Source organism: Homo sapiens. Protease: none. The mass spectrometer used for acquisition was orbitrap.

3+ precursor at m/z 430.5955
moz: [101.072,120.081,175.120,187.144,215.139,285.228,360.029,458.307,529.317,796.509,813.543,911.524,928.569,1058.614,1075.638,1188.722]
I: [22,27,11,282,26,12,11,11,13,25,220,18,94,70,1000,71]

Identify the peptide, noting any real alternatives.
1. TIFDAKRLIGR [firm]

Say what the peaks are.
175.120 [y1 +R] | 458.307 [y4 +LIG] | 813.543 [y7 +AKR] | 928.569 [y8 +D] | 1075.638 [y9 +F] | 1188.722 [y10 +I] | 215.139 [b2 +TI] | 796.509 [y7-NH3] | 1058.614 [y9-NH3] | 529.317 [y9-H2O^2] | 187.144 [a2] | 120.081 [imm. F]

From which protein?
Heat shock-related 70 kDa protein 2 (HSPA2, P54652), residues 67 to 77.

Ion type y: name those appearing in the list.
y1, y4, y7, y8, y9 and y10.

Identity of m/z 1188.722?
The ion y10 accounts for m/z 1188.722: the last 10 residues (IFDAKRLIGR), charge 1+.